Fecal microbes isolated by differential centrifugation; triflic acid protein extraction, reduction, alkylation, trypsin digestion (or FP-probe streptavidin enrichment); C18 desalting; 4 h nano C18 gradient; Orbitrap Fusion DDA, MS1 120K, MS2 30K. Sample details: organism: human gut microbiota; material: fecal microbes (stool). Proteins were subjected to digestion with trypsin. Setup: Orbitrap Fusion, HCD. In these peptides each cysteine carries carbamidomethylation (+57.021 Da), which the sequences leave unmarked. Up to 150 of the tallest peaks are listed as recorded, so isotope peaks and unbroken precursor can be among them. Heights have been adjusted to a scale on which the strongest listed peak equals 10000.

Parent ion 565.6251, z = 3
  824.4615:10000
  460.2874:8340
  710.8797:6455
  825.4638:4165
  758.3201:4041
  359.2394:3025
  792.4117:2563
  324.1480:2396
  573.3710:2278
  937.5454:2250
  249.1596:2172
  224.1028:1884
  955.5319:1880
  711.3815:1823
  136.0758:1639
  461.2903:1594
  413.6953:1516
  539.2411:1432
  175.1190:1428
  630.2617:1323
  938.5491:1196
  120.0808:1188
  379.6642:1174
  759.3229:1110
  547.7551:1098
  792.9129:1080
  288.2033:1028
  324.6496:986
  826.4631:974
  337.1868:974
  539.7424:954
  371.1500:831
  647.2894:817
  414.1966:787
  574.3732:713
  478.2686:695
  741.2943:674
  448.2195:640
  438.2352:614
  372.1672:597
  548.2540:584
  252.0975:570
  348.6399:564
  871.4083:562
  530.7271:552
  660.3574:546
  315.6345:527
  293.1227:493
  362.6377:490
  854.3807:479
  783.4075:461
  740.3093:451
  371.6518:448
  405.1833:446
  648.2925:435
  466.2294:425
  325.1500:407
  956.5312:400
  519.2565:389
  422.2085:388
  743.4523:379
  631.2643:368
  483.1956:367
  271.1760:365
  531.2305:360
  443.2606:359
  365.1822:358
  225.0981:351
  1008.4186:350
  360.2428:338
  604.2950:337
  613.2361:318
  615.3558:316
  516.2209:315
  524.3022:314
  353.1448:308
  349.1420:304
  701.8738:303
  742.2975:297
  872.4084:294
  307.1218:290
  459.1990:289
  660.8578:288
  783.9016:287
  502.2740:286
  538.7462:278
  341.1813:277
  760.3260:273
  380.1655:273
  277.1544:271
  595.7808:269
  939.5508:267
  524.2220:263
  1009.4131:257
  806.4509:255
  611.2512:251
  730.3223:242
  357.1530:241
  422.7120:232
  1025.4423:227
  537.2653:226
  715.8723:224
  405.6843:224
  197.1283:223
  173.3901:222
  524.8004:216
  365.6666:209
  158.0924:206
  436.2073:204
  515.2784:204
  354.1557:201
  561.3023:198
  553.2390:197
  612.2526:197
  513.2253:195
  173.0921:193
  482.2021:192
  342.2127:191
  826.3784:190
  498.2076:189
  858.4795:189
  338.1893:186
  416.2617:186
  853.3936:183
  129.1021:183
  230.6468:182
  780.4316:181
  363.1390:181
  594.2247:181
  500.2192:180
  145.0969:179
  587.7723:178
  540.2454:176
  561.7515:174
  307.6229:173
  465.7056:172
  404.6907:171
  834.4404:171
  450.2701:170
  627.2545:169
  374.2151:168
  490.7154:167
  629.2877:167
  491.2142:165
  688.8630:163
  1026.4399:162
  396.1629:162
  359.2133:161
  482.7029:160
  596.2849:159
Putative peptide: FSHSGNQLD[-18.0106]GPITALR
Match confidence: good, 90%
Chemical formula: C74H115N23O23 | Explained intensity: 54% | Cleavages seen: 12 of 15 | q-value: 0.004 | Residues whose order the peaks leave open: F1-H3, D9-G10
Fragment ions: 120.0808 = imm. F | 145.0969 = TA-CO internal | 158.0924 = y1-NH3 | 173.0921 = TA internal | 175.1190 = y1 | 225.0981 = SH internal | 230.6468 = y4 2+ | 252.0975 = D[-18.0106]GP internal | 271.1760 = y2-NH3 | 288.2033 = y2 | 307.1218 = b6-NH3 2+ | 307.6229 = b6-NH3 2+ M+1 | 315.6345 = b6 2+ | 342.2127 = y3-NH3 | 354.1557 = b3-H2O | 359.2394 = y3 | 360.2428 = y3 M+1 | 365.1822 = LD[-18.0106]GP internal | 371.1500 = b7-NH3 2+ | 371.6518 = b7-NH3 2+ M+1 | 372.1672 = b3 | 379.6642 = b7 2+ | 380.1655 = b7 2+ M+1 | 396.1629 = HSGN internal | 436.2073 = b8 2+ | 443.2606 = y4-NH3 | 459.1990 = b4 | 460.2874 = y4 | 461.2903 = y4 M+1 | 498.2076 = b5-H2O | 513.2253 = b10 2+ | 516.2209 = b5 | 524.3022 = y10-H2O 2+ | 524.8004 = y10-H2O 2+ M+1 | 553.2390 = b11-NH3 2+ | 561.7515 = b11 2+ | 573.3710 = y5 | 574.3732 = y5 M+1 | 613.2361 = b6-NH3 | 630.2617 = b6 | 631.2643 = b6 M+1 | 730.3223 = a7 | 740.3093 = b7-H2O | 741.2943 = b7-NH3 | 742.2975 = b7-NH3 M+1 | 758.3201 = b7 | 759.3229 = b7 M+1 | 760.3260 = b7 M+2 | 806.4509 = y8-H2O | 824.4615 = y8 | 825.4638 = y8 M+1 | 826.4631 = y8 M+2 | 853.3936 = b8-H2O | 854.3807 = b8-NH3 | 871.4083 = b8 | 872.4084 = b8 M+1 | 937.5454 = y9 | 938.5491 = y9 M+1 | 939.5508 = y9 M+2 | 1008.4186 = b10-NH3 | 1009.4131 = b10-NH3 M+1 | 1025.4423 = b10 | 1026.4399 = b10 M+1